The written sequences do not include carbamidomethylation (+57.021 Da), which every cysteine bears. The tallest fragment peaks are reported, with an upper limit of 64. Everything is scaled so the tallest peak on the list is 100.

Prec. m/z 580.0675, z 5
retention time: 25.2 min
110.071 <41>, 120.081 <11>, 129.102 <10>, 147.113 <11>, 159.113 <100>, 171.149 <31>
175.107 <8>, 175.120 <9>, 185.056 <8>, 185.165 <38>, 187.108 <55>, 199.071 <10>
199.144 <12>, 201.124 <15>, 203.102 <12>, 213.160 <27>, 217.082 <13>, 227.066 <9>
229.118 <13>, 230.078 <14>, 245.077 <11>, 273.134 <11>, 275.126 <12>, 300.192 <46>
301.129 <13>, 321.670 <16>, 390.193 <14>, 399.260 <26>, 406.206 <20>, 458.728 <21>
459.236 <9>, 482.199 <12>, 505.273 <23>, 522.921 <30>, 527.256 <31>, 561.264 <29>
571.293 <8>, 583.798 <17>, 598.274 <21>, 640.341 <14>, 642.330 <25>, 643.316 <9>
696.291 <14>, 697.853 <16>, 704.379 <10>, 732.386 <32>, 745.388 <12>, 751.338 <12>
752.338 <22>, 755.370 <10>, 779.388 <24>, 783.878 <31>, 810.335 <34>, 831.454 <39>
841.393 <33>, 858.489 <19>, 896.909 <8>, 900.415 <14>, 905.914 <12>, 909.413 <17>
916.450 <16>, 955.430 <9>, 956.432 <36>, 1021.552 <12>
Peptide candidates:
#1 SVIVVEDDNDEDGDDLLHHHHVSGSR (prob. 99%)
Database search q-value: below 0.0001 | Species: Bos taurus
Peaks accounted for: {"a2": 159.113, "b2": 187.108, "b3": 300.192, "Imm-H": 110.071, "int. VI-CO": 185.165, "y15²⁺": 841.393, "y9²⁺": 527.256, "int. VV-CO": 171.149, "y14²⁺": 783.878, "y14³⁺": 522.921, "y15³⁺": 561.264, "int. VI": 213.160, "b4": 399.260, "y6": 642.330, "y7": 779.388, "y5": 505.273, "b20³⁺": 752.338, "y8²⁺": 458.728, "y4": 406.206, "y10²⁺": 583.798, "y12²⁺": 697.853, "y6²⁺": 321.670, "y8": 916.450, "int. VE-CO": 201.124, "int. DN": 230.078, "y11²⁺": 640.341, "y7²⁺": 390.193, "int. ED-CO": 217.082, "int. VE": 229.118, "int. VV": 199.144, "y16²⁺": 905.914, "int. HH": 275.126, "int. ED": 245.077, "y13²⁺": 755.370, "y1": 175.120, "int. ED-H2O": 227.066, "y16-H2O²⁺": 896.909}
Further peaks fit a co-eluting peptide: HESQVDNVVNDLKDK (3+, m/z 580.62): y1 147.113, b4 482.199, b6 696.291, y6 732.386, b7 810.335, y7 831.454

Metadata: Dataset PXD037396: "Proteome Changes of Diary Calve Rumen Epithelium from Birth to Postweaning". Sample source (organism): Bos taurus. The sample: strain: Holstein; material: rumen epithelium. Enzymatic digestion was performed using trypsin. Instrument = Q Exactive HF; fragmentation = HCD.